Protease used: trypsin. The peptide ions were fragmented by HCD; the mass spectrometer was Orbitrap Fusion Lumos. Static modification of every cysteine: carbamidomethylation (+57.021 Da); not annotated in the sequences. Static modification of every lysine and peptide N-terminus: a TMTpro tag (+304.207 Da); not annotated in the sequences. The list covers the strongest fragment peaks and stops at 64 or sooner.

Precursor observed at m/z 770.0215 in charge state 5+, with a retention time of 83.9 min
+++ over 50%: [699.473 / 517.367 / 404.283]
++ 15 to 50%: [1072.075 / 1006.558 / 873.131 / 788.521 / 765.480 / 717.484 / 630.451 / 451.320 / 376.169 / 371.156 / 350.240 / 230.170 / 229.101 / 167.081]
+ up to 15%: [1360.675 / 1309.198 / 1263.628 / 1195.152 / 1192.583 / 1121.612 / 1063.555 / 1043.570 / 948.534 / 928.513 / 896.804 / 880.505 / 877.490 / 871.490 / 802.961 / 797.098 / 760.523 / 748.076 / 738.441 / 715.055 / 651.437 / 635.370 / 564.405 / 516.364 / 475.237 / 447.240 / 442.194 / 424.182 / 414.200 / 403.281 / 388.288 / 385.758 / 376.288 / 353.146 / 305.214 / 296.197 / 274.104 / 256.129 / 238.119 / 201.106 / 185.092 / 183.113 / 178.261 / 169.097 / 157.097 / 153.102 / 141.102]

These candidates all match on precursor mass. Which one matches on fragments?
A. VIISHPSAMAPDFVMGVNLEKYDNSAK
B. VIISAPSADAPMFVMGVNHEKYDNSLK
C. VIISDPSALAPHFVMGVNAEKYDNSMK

Pick B, VIISAPSADAPMFVMGVNHEKYDNSLK. Tally of matched b and y ions: 5 for A, 25 for B and 5 for C.

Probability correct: 99%
Fragment annotation:
ion	m/z
AP-CO internal	141.102
GV internal	157.097
PS-H2O internal	167.081
AP internal	169.097
PS internal	185.092
PM-CO internal	201.106
PM internal	229.101
SAP-H2O internal	238.119
SAP internal	256.129
SAD internal	274.104
intact tag	305.214
PSAD internal	371.156
PMF internal	376.169
a1	376.288
b1	404.283
PSADA internal	442.194
y1	451.320
PMFV internal	475.237
b2	517.367
y2	564.405
b3	630.451
y3	651.437
b4-H2O	699.473
y13^3	715.055
b4	717.484
y7^2	738.441
y14^3	748.076
a5	760.523
y4	765.480
b5	788.521
y15^3	797.098
y8^2	802.961
y9^2	871.490
y17^3	873.131
y5	880.505
y18^3	896.804
y10^2	928.513
y12^2	1006.558
y6	1043.570
y13-NH3^2	1063.555
y13^2	1072.075
y14^2	1121.612
y15^2	1195.152
y17^2	1309.198